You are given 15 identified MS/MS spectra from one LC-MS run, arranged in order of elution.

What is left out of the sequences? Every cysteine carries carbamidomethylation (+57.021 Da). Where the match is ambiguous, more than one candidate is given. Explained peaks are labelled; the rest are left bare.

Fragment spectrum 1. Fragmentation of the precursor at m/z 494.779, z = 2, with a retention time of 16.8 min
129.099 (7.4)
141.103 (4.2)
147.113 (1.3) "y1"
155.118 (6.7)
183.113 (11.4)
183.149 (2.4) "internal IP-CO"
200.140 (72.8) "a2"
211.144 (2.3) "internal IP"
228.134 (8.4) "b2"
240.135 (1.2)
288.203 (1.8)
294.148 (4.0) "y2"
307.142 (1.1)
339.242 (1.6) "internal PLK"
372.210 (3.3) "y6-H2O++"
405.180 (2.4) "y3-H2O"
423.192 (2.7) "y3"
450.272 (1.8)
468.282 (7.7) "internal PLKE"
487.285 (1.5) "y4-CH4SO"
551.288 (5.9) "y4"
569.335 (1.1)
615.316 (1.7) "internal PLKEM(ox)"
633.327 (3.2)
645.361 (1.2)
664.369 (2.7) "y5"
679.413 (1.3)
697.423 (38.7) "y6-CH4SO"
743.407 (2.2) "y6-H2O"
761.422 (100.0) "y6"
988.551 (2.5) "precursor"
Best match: NIPLKEM(ox)K, 0.99
Modifications: oxidation on M7; Chemical formula: C43H77N11O13S; Cleavages seen: 6 of 7

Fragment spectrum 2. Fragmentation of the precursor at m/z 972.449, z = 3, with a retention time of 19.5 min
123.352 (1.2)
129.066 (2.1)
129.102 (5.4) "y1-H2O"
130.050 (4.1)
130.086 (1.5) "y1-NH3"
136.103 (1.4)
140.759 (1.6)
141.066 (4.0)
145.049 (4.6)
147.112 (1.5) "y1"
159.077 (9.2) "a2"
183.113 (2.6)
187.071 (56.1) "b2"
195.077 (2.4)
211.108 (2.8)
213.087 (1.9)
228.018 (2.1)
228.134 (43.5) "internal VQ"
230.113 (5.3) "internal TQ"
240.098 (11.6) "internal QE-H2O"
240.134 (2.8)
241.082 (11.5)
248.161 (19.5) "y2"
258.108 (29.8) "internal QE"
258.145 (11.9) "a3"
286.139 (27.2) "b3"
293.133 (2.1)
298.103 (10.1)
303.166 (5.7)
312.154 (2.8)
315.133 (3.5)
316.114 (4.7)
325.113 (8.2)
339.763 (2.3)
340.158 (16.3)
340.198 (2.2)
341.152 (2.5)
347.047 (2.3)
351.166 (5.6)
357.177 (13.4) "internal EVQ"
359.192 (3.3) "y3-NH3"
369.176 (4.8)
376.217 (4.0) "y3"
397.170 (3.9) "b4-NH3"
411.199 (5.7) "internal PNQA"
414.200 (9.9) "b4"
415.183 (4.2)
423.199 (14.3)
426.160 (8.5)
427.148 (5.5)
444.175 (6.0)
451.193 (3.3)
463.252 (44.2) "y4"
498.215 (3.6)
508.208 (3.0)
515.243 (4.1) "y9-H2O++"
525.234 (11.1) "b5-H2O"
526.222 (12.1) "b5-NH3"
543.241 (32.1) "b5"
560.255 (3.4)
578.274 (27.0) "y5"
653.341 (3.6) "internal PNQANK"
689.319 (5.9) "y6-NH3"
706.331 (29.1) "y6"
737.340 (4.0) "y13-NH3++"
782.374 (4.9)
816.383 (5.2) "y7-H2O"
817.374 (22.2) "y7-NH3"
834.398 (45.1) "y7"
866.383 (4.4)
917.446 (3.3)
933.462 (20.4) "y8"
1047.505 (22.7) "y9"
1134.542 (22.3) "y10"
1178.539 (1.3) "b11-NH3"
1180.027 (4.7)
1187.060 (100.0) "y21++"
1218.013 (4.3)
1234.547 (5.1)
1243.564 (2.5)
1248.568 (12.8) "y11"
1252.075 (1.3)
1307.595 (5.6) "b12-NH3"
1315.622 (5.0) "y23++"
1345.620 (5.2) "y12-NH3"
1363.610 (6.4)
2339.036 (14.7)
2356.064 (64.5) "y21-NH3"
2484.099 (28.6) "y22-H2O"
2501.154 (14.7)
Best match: GEVQEPNQANKETQNNSNVQQDSQTK, 0.99
Modifications: none; Chemical formula: C115H187N39O50; Cleavages seen: 15 of 25

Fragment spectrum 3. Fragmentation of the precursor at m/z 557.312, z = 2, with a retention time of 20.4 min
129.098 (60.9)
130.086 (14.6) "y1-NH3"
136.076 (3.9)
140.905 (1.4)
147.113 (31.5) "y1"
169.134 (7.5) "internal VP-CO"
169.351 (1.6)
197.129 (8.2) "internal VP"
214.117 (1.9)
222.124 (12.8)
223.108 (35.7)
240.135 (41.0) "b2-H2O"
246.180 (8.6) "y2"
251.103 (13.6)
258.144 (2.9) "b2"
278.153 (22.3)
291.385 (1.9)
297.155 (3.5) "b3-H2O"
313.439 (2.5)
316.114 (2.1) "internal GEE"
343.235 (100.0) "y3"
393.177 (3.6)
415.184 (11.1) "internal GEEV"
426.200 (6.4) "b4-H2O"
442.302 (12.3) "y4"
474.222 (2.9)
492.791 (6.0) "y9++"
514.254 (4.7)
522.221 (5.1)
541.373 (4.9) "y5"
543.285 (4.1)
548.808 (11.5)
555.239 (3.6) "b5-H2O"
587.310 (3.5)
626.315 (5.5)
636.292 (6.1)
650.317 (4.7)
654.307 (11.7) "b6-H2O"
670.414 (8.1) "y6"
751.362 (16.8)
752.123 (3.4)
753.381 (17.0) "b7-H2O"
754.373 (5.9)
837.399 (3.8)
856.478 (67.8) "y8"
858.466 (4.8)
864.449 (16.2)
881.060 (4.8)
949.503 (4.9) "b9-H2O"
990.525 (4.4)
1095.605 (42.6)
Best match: EKGEEVVPVK, 0.99
Modifications: none; Chemical formula: C49H84N12O17; Cleavages seen: 8 of 9
Apparently also in the isolation window: SYITKEDMK, 2+, precursor 557.78. Ions: 251.103 -> b2 | 278.153 -> y2 | 522.221 -> y4 | 650.317 -> y5 | 751.362 -> y6 | 837.399 -> b7 | 864.449 -> y7

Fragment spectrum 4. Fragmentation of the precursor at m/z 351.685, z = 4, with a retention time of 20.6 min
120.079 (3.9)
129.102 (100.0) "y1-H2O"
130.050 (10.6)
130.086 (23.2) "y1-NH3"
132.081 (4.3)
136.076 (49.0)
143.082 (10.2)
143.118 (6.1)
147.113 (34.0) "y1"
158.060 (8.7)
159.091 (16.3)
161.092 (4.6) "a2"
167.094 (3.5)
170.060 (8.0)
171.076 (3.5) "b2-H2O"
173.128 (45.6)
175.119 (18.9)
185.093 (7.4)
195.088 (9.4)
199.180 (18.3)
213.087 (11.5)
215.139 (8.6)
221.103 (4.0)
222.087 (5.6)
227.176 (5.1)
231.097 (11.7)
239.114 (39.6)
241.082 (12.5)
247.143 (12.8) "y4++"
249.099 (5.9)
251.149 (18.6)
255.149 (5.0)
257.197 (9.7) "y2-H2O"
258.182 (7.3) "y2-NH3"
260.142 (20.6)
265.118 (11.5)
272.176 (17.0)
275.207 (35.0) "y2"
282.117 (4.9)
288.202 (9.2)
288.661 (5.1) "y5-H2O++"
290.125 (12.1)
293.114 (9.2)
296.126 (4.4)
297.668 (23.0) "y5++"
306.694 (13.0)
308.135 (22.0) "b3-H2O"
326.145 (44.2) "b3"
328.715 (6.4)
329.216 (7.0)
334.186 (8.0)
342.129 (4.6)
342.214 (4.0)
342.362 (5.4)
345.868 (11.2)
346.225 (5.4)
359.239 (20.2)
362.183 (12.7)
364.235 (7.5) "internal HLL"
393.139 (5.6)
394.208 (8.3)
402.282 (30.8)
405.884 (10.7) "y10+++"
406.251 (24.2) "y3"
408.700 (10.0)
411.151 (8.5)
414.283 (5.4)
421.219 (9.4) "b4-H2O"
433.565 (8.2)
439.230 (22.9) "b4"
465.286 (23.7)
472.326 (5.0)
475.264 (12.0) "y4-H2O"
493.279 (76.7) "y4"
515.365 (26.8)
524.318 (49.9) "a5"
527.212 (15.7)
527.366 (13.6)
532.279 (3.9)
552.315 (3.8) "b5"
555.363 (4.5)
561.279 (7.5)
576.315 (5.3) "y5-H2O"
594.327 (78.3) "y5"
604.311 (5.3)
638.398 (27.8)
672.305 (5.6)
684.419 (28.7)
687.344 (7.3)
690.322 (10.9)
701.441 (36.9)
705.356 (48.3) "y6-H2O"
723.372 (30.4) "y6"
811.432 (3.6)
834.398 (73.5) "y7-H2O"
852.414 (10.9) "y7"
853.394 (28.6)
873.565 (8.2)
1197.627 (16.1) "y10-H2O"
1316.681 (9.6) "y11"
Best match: STHLLEETSMKK, 0.99
Modifications: none; Chemical formula: C59H102N16O21S; Cleavages seen: 11 of 11

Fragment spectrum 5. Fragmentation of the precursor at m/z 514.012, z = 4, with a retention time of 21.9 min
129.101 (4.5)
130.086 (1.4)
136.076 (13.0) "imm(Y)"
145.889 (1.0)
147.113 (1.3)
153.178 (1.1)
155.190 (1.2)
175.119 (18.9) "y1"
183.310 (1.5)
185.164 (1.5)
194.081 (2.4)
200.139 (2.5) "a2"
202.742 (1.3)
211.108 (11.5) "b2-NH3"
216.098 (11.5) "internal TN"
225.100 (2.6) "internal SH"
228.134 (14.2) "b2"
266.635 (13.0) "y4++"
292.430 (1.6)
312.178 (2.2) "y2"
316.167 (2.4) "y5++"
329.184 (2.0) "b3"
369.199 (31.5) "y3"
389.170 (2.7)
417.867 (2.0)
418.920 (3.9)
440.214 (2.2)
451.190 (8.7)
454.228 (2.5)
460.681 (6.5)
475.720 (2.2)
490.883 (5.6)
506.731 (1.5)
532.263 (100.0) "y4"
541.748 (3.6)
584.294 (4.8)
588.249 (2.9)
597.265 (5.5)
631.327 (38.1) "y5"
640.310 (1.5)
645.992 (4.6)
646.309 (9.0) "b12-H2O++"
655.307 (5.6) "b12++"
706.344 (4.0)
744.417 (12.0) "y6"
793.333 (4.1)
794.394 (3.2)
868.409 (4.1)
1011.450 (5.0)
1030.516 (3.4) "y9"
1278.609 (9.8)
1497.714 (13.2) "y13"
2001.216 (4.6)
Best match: VQTNLSHDKNGDIVYGHR, 0.99
Modifications: none; Chemical formula: C87H137N29O29; Cleavages seen: 10 of 17

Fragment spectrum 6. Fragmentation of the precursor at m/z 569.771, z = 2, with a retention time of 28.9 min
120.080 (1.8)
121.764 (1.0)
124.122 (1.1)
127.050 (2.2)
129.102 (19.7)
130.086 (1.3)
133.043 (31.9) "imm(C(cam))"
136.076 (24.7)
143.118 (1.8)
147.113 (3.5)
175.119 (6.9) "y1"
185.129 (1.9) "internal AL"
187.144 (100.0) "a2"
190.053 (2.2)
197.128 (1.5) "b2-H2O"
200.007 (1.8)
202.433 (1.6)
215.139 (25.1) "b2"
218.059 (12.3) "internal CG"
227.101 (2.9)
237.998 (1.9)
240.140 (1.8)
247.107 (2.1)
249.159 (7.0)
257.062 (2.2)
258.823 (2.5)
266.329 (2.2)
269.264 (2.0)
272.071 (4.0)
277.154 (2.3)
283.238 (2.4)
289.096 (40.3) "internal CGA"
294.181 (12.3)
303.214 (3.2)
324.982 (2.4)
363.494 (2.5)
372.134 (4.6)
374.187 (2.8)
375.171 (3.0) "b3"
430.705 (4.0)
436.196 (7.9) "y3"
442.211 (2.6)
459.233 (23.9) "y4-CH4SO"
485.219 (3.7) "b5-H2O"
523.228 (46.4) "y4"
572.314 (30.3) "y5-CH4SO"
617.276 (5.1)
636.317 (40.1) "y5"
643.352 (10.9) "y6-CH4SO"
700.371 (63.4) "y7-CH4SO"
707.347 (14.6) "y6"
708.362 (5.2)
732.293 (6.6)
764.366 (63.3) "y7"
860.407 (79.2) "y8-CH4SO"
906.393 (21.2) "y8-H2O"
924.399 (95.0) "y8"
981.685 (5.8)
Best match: TLCGALSNM(ox)R, 0.99
Modifications: oxidation on M9; Chemical formula: C44H79N15O16S2; Cleavages seen: 7 of 9

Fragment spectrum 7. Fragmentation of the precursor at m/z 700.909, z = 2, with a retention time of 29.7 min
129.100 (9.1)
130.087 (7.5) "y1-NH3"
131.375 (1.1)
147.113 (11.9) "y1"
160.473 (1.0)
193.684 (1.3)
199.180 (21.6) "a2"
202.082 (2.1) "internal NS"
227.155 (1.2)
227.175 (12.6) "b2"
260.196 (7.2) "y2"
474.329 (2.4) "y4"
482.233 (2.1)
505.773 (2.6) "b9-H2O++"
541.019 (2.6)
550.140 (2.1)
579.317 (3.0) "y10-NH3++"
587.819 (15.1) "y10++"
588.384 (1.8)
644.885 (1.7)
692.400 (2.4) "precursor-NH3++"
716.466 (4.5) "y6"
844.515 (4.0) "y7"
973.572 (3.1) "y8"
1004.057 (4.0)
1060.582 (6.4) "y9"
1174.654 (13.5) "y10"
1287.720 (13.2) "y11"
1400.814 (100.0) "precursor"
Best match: LLNSEQKNTLLK, 0.99
Modifications: none; Chemical formula: C61H109N17O20; Cleavages seen: 9 of 11

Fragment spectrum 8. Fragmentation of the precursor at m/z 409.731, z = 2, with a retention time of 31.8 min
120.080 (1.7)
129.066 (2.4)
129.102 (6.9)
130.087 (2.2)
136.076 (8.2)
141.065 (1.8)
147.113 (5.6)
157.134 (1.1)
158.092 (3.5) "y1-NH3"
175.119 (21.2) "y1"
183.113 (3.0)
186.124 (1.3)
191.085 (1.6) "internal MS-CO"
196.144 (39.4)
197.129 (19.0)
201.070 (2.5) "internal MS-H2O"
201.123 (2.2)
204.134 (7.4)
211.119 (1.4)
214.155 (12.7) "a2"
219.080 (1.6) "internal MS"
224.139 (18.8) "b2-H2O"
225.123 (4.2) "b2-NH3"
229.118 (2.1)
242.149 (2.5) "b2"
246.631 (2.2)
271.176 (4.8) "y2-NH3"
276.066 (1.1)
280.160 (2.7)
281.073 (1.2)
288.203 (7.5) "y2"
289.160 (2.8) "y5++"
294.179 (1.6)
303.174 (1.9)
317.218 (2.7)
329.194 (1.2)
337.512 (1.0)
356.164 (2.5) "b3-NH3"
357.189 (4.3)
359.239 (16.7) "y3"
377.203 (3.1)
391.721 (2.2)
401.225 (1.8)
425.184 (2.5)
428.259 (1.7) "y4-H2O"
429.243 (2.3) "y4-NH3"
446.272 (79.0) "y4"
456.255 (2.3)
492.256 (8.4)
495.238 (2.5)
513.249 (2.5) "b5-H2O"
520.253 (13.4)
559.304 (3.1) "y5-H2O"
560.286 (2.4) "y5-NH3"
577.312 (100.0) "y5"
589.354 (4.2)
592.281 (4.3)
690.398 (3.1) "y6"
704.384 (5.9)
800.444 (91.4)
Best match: QLMSAIR, 0.99
Modifications: none; Chemical formula: C34H63N11O10S; Cleavages seen: 6 of 6

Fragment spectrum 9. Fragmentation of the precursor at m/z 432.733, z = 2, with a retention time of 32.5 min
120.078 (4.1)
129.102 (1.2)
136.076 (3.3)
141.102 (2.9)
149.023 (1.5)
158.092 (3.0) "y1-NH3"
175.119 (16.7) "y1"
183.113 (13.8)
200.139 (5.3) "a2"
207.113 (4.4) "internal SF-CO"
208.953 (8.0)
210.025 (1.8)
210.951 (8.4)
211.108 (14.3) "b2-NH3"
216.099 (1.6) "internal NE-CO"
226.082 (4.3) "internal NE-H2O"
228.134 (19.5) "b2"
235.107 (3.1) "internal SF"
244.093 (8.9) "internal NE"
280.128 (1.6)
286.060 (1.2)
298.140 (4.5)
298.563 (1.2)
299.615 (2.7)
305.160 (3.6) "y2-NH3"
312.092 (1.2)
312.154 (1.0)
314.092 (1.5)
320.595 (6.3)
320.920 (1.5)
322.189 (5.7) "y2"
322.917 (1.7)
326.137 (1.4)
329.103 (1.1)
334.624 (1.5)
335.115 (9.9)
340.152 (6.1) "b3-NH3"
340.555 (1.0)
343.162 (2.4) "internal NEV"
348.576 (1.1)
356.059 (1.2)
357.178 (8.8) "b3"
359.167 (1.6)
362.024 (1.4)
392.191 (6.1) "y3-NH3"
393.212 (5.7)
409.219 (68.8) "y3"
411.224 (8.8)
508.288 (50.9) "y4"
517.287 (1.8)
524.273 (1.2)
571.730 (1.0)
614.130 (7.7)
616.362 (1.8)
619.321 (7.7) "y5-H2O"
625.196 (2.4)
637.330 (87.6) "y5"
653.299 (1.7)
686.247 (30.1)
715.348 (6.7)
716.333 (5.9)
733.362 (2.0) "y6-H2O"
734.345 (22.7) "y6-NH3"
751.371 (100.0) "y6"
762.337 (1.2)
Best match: INEVSFR, 0.99
Modifications: none; Chemical formula: C38H61N11O12; Cleavages seen: 6 of 6

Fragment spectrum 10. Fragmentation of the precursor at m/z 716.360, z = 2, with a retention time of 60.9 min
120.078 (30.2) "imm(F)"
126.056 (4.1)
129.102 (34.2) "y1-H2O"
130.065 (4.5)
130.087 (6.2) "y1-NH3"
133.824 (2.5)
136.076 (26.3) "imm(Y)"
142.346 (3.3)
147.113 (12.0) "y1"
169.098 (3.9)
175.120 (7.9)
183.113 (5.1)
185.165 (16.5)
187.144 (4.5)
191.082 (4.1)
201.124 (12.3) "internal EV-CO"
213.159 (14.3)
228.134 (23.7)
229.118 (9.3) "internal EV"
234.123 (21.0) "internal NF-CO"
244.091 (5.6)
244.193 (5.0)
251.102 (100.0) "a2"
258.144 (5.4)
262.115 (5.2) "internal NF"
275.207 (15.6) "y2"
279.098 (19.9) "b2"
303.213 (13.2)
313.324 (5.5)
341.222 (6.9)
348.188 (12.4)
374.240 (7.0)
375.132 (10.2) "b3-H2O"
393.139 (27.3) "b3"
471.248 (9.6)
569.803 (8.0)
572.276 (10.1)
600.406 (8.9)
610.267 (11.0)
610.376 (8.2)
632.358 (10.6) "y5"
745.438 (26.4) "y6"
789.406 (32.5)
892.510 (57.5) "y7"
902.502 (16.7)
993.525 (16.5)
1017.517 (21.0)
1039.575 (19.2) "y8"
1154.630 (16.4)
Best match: DYNFFIEEVKK, 0.99
Modifications: none; Chemical formula: C68H98N14O20; Cleavages seen: 7 of 10

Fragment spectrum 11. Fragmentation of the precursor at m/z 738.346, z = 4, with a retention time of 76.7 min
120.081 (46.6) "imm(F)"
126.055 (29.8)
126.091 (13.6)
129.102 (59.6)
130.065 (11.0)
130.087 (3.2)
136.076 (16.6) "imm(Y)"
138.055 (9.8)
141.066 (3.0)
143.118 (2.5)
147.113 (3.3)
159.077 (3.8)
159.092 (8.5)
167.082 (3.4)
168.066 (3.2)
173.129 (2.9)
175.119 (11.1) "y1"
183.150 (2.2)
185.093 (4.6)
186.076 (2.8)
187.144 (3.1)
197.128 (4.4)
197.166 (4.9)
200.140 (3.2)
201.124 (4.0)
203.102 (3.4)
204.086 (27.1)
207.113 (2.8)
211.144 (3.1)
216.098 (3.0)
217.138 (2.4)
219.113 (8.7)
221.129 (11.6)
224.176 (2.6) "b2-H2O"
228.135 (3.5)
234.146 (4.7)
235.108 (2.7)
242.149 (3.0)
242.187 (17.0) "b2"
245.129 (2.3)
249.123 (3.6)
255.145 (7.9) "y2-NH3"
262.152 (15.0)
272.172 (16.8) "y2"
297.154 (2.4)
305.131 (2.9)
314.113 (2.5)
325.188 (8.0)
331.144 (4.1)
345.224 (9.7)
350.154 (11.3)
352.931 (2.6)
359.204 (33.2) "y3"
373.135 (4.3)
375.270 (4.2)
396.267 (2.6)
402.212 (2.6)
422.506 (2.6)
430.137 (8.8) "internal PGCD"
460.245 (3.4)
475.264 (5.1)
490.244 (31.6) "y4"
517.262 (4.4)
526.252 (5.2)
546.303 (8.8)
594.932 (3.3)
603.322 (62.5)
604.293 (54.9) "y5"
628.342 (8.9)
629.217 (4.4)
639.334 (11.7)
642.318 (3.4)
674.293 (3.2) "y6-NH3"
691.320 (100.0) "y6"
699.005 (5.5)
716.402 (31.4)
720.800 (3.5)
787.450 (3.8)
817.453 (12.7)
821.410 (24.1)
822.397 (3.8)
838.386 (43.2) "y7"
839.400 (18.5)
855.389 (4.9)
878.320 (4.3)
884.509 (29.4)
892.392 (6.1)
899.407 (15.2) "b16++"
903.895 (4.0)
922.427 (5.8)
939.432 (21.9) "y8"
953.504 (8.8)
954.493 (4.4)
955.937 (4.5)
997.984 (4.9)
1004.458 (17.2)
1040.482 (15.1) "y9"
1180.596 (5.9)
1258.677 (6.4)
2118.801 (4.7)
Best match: KIPGCDFNADYKESTAITTFSNMSPR, 0.90
Modifications: only the fixed ones; Chemical formula: C127H196N34O43S2; Cleavages seen: 11 of 25

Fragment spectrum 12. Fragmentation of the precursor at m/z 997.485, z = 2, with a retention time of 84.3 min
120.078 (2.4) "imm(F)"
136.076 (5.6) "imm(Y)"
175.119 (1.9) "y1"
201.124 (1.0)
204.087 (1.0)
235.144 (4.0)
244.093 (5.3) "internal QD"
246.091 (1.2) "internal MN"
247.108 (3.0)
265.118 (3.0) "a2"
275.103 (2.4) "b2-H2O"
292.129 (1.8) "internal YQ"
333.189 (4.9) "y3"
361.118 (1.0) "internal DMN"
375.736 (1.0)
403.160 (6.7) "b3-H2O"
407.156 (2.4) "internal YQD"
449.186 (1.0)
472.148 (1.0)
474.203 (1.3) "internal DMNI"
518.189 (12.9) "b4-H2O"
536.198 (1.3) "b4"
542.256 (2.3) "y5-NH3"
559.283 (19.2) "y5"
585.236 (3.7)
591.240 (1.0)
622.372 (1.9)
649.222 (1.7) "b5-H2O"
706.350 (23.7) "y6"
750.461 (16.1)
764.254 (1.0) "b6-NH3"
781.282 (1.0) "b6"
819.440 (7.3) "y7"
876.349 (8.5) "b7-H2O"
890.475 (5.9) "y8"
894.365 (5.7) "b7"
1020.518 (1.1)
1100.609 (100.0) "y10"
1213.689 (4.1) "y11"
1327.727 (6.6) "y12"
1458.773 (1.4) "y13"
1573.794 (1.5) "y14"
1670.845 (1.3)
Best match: EYQDMNIPLAIFPEGTR, 0.99
Modifications: none; Chemical formula: C89H136N22O28S; Cleavages seen: 11 of 16

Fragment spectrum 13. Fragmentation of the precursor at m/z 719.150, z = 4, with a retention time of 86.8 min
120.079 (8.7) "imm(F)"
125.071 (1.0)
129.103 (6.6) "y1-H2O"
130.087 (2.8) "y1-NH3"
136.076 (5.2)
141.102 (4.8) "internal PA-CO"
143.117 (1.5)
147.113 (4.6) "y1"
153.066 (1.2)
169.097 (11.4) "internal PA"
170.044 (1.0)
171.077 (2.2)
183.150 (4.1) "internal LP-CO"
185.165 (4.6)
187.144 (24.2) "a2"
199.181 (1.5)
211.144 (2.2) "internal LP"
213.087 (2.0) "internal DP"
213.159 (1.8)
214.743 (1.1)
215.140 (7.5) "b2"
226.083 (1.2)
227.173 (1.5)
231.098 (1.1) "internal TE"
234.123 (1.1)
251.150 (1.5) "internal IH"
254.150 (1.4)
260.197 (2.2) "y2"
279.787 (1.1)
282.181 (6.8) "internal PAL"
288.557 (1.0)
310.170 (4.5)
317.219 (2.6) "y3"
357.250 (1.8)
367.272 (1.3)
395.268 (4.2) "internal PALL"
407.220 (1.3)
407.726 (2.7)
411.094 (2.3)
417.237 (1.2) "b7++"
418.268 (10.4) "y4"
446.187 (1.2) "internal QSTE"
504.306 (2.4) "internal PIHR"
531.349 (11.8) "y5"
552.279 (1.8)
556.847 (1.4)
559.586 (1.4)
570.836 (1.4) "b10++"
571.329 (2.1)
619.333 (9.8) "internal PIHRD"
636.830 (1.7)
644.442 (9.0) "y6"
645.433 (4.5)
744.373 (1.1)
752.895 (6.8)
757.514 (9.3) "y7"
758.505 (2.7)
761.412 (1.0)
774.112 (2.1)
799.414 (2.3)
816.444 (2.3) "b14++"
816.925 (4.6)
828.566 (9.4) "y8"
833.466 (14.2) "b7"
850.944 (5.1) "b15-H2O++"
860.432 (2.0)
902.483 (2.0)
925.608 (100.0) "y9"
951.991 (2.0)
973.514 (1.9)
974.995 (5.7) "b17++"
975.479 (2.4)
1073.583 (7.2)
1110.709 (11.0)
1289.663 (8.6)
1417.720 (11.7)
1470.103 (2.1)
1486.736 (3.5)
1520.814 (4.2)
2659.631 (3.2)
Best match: TLPIHRDPPLFTDQSTEPALLITGIK, 0.99
Modifications: none; Chemical formula: C131H213N33O39; Cleavages seen: 13 of 25

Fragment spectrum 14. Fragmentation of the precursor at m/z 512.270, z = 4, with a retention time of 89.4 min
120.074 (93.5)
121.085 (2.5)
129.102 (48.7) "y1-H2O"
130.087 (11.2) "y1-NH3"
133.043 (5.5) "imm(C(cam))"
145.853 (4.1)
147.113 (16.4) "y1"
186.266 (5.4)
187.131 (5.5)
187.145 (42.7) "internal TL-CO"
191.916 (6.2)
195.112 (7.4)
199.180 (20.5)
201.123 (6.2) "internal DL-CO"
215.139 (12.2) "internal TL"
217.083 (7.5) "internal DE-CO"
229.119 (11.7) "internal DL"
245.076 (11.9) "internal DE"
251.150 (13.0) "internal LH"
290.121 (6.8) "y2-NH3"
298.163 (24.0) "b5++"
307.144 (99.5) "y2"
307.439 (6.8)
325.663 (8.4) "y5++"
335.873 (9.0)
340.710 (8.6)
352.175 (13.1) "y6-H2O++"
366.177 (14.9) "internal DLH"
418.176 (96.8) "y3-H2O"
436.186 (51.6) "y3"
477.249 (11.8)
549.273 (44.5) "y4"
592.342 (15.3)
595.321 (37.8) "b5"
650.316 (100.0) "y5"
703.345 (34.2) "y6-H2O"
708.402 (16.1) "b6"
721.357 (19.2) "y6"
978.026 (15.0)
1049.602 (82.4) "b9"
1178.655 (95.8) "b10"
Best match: TKDLHIILDEFATLECK, 0.99
Modifications: only the fixed ones; Chemical formula: C91H148N22O29S; Cleavages seen: 10 of 16

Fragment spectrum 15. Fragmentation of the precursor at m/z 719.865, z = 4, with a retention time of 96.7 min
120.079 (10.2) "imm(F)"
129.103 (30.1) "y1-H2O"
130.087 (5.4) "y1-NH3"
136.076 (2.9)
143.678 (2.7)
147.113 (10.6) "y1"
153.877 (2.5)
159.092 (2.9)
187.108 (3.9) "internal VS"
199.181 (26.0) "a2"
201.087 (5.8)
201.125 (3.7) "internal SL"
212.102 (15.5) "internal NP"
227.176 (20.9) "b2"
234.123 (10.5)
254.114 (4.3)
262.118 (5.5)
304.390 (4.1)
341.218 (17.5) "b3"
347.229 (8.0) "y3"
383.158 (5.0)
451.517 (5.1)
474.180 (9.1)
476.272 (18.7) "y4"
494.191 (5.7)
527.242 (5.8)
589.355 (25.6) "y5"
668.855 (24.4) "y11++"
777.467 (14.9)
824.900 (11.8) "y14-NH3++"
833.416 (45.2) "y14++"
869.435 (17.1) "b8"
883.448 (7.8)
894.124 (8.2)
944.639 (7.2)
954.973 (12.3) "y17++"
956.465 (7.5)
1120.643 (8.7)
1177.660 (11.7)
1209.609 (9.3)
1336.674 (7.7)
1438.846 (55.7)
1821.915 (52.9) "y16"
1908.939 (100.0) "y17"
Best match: LLNPNSTEVSGVDDVKDFEEVIESLK, 0.90
Modifications: none; Chemical formula: C125H202N30O47; Cleavages seen: 11 of 25

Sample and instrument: Sample from Plasmodium falciparum 3D7. The study tests how inhibiting N-myristoyltransferase with IMP-1002 during schizogony affects protein myristoylation in synchronized blood-stage Plasmodium falciparum. Parasites were metabolically labelled with the myristic acid analogue YnMyr for 11 hours (34 to 45 hours post-invasion) in the presence of IMP-1002 or DMSO. Labelled proteins were click-tagged, enriched on neutravidin and quantified label-free, with 3 biological replicates each injected 3 times. Experimental condition: strain: 3D7; material: schizont-stage parasites (saponin-lysed infected erythrocytes); treatment: vehicle (DMSO); time: 11 hours labelling, 34 to 45 hours post-invasion; medium: RPMI 1640 with Albumax II; extract: YnMyr-labelled proteins, neutravidin enriched. Digestion of the proteins employed trypsin. The experiment used Q Exactive as its mass spectrometer.